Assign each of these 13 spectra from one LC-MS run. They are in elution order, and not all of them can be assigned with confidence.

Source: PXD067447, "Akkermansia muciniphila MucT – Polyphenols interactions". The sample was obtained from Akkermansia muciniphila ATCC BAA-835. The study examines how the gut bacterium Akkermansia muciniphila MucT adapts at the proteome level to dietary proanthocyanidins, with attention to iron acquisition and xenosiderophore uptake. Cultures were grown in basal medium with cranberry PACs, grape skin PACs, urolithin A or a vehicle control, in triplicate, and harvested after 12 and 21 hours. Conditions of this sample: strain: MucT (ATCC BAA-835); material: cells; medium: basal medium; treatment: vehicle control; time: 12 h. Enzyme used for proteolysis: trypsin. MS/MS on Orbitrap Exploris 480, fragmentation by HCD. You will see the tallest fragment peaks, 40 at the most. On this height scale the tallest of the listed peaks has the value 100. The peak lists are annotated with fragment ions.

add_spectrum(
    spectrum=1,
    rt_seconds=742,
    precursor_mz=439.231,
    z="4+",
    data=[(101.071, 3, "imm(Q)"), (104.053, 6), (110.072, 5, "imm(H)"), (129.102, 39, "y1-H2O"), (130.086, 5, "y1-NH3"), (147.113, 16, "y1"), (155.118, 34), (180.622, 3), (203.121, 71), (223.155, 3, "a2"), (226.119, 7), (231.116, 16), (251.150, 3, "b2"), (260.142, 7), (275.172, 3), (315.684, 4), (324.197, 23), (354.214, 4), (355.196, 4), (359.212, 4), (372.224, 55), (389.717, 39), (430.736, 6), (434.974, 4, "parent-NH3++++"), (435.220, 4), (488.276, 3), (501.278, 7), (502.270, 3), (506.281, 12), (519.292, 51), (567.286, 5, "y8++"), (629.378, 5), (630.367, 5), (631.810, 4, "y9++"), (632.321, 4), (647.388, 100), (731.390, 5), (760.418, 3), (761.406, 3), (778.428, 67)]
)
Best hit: HILQEC[Propionamide]REELERK [less likely]

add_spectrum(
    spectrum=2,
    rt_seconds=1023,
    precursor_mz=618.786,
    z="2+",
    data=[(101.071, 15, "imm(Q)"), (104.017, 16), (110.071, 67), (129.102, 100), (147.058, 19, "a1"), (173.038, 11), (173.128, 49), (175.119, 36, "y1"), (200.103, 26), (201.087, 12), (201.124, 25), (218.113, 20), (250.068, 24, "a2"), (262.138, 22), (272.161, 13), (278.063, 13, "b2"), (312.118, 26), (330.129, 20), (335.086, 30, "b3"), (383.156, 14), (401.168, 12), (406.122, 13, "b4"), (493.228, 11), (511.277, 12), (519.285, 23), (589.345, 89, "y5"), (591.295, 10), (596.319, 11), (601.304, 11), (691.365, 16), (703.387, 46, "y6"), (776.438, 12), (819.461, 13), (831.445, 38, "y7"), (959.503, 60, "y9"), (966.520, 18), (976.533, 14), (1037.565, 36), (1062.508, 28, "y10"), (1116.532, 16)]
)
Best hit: C[Propionamide]CGAQNPAFVR [more likely than not]

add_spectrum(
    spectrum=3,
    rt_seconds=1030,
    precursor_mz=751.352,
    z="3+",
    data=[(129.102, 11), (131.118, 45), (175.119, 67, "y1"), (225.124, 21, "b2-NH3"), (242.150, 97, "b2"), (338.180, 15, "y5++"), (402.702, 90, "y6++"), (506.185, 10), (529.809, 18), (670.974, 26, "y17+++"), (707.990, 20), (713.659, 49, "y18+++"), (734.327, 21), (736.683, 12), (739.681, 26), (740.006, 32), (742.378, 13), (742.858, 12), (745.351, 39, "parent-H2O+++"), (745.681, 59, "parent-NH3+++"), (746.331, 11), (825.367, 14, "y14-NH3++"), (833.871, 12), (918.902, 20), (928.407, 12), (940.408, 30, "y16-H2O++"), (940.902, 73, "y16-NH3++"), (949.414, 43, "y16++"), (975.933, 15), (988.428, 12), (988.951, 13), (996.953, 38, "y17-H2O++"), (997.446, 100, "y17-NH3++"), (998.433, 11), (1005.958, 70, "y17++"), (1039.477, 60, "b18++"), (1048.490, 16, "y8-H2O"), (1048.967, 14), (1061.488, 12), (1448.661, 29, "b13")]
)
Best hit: LQIGC[Propionamide]GNERGSFDEQTRDR [less likely]

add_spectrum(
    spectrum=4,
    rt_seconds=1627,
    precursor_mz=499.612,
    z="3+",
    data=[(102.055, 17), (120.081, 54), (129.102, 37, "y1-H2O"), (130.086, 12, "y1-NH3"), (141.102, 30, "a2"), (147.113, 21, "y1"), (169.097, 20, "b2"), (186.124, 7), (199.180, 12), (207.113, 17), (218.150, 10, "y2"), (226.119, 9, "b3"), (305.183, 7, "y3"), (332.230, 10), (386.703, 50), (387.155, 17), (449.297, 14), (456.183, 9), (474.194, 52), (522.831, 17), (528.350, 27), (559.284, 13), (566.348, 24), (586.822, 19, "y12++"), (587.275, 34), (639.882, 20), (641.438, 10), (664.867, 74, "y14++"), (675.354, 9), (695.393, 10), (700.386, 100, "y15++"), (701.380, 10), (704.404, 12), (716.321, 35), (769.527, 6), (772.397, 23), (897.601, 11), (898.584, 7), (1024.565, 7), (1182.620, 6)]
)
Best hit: PAGVAIRDGINGASAK [highly likely]
Mods: none

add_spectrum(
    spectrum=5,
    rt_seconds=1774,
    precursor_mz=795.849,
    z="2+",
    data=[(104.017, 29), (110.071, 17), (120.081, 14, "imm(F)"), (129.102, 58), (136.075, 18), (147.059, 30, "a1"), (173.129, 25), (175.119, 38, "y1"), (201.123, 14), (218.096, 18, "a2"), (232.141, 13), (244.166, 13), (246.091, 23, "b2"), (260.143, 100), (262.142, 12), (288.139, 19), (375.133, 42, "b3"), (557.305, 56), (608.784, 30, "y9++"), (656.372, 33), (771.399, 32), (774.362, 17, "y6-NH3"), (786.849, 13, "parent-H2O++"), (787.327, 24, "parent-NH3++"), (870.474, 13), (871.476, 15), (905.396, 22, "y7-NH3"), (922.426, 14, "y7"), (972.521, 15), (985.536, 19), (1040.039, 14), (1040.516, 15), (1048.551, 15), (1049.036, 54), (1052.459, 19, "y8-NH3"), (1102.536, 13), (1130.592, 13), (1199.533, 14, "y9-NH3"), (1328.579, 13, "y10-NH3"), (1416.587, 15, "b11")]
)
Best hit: C[Propionamide]AEFFMMEEARR [about even]

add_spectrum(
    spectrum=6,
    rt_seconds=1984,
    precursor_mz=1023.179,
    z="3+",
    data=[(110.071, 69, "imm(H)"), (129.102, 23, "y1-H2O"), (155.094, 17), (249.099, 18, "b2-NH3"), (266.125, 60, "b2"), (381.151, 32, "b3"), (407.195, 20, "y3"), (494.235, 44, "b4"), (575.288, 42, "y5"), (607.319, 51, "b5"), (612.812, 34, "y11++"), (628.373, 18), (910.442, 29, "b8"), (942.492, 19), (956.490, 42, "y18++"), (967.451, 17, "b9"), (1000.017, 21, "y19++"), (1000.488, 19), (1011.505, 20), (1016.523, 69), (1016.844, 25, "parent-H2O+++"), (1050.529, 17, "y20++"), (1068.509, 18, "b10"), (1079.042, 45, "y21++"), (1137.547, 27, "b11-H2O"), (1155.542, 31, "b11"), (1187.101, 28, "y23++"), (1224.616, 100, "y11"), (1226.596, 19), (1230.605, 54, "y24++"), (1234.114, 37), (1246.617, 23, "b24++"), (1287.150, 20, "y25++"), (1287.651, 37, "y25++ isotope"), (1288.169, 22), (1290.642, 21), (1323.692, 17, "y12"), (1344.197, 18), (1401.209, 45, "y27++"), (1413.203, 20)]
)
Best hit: HQDLLSCLGTSPGTGYLVPARNPNPAMEK selected as M+1 [highly likely]
Mods: none

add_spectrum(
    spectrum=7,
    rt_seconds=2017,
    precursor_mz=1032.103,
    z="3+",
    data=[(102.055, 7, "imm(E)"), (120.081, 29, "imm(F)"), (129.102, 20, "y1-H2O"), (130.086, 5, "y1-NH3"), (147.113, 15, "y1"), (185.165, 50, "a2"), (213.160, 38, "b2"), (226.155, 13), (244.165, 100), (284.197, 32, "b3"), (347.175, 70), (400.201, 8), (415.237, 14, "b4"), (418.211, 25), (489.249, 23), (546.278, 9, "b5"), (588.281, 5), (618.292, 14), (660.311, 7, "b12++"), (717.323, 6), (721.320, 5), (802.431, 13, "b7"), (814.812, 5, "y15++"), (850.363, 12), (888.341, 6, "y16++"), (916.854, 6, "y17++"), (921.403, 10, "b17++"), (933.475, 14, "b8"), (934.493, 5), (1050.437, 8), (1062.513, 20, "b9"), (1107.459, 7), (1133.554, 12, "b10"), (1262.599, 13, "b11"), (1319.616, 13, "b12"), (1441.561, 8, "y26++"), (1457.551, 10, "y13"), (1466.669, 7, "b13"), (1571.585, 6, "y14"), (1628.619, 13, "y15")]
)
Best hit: VLAMMKQMEAEGFGNCTNQYE[Dehydrated]CEAACP[Oxidation]K [less likely]; else VLAMMKQM[Oxidation]EAEGFGNCT[Dehydrated]NQYECEAACPK [less likely]; else VLAMMKQM[Oxidation]EAEGFGNCTNQYE[Dehydrated]CEAACPK [less likely]
Same sequence; the site is what is uncertain.

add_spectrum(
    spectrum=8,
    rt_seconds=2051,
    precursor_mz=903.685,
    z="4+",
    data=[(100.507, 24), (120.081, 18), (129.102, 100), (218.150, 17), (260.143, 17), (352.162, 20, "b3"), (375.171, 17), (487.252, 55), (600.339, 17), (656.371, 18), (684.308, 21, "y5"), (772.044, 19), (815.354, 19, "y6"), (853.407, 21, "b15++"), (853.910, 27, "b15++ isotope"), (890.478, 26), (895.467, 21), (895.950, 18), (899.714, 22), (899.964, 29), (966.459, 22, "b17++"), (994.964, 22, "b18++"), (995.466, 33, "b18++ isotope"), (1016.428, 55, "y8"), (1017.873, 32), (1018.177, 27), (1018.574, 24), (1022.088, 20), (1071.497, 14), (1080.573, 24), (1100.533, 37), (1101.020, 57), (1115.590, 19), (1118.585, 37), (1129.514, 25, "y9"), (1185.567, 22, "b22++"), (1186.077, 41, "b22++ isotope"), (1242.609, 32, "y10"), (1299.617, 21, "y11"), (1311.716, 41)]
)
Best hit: DVHPSHYGRICPIETPEGPNIGLINSMC[Propionamide]TYAR [less likely]

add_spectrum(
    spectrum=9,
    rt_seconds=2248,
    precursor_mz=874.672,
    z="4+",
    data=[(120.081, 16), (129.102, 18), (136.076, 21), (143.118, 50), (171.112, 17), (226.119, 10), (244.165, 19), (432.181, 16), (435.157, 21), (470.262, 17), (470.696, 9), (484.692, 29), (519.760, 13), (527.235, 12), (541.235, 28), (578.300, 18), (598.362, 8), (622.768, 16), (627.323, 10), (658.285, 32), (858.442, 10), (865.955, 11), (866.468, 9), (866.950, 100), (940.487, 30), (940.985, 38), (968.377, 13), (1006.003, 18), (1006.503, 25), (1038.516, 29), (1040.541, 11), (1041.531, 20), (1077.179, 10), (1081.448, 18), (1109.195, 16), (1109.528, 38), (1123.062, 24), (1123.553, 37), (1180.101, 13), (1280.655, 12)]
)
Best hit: not identified

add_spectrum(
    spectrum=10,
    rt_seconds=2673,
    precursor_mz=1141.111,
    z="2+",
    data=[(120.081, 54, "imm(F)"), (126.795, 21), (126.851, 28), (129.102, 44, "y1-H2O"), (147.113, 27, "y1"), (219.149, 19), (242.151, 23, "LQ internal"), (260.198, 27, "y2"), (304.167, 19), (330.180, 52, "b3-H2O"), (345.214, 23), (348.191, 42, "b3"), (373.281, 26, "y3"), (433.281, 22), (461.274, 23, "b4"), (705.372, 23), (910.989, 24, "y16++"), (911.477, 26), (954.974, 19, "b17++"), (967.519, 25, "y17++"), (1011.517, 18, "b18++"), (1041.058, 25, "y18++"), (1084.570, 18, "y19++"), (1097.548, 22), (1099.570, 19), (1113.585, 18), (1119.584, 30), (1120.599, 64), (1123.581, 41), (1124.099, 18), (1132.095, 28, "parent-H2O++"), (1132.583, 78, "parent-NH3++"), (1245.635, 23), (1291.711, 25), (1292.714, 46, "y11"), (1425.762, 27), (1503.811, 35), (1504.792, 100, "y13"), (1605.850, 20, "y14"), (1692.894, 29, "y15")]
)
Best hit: ISFLQSTPDFGREGMLQ[Deamidated]LLK [more likely than not]; else ISFLQSTPDFGREGMLQLLK selected as M+1 [less likely]
The extra dalton could be deamidation or an isotope peak.

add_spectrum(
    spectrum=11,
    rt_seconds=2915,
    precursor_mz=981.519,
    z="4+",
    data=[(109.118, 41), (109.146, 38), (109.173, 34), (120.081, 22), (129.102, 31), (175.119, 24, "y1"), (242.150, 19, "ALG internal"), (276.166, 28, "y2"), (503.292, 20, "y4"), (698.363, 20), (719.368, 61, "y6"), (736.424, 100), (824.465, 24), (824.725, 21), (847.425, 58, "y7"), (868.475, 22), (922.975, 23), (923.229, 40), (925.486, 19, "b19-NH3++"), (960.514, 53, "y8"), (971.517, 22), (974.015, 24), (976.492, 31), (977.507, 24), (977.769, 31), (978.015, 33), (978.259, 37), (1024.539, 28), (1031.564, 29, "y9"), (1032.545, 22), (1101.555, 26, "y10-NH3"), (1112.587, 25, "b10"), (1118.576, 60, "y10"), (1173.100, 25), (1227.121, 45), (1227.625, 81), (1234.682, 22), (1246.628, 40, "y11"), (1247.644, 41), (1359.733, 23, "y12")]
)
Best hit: MNPLKGAC[Propionamide]IIGQSGGPTAVINASALGAIQSALQSEQVTR [less likely]

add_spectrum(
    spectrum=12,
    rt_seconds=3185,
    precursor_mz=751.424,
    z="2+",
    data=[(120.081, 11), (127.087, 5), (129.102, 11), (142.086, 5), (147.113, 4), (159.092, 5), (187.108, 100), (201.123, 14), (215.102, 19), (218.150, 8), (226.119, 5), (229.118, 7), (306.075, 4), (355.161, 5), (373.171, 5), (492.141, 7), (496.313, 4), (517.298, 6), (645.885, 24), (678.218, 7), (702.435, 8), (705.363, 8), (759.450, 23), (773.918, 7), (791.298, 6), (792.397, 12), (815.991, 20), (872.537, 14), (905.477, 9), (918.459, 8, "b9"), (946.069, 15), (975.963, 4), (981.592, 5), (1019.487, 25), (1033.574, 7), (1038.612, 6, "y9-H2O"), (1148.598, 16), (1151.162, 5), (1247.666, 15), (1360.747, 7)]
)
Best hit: KAGTSSKEELVPVR selected as M+1 [about even]

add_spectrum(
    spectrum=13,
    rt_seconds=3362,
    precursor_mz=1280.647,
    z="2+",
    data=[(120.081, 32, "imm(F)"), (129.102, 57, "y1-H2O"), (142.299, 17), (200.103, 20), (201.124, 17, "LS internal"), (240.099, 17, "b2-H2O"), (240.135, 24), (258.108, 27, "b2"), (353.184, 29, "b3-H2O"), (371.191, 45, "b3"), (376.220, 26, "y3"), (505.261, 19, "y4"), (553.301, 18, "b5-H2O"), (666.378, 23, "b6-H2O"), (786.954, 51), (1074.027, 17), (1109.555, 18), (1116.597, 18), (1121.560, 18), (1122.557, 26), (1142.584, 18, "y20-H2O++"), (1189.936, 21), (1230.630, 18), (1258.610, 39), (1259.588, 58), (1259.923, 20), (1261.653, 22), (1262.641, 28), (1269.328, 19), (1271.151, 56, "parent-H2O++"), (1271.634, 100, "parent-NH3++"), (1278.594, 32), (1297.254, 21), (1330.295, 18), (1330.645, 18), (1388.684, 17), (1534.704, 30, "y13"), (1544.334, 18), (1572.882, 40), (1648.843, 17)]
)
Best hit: EQLLSLLDIFEHTASDLEETQK selected as M+1 [highly likely]
Mods: none